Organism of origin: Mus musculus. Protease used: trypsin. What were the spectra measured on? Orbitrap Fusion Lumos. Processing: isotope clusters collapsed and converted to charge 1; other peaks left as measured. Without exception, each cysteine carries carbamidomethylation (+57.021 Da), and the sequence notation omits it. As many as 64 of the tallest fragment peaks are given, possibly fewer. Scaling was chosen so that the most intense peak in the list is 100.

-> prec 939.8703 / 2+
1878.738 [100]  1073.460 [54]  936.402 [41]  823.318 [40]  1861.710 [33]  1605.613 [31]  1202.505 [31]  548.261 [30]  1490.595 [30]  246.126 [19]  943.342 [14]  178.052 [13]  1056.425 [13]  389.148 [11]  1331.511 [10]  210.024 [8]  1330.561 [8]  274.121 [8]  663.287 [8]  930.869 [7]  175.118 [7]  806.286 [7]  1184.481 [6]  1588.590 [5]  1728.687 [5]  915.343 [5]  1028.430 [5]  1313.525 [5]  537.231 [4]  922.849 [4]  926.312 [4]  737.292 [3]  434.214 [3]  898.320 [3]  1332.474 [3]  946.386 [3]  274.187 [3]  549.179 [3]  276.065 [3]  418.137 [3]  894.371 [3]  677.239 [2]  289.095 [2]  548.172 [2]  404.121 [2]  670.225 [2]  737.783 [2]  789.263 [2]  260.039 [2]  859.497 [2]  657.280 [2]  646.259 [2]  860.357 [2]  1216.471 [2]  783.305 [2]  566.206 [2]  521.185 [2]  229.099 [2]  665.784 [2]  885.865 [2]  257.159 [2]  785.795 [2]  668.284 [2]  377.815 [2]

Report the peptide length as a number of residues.
The peptide is 14 residues long.

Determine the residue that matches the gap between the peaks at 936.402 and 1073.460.
The residue matching the gap of 137.058 is histidine (H), residue mass 137.059.

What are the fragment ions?
  175.12 y1
  246.13 a2
  257.16 y2-NH3
  274.12 b2
  274.19 y2
  276.07 internal DC
  289.10 internal CQ
  389.15 b3
  404.12 internal DCQ
  418.14 internal CQE
  434.21 y3
  521.19 a4
  537.23 y8++
  548.26 y4
  549.18 b4
  646.26 y5-NH3
  663.29 y5
  665.78 y10++
  677.24 b5
  737.29 y11-NH3++
  789.26 b6-NH3
  806.29 b6
  823.32 y6
  915.34 a7
  926.31 b7-NH3
  930.87 precursor-H2O++
  936.40 y7
  943.34 b7
  1028.43 a8
  1056.43 b8
  1073.46 y8
  1184.48 y9-H2O
  1202.51 y9
  1313.53 y10-NH3
  1330.56 y10
  1490.60 y11
  1588.59 y12-NH3
  1605.61 y12
  1878.74 precursor

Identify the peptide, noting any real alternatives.
CLDCQEHLCDNCVR, almost certain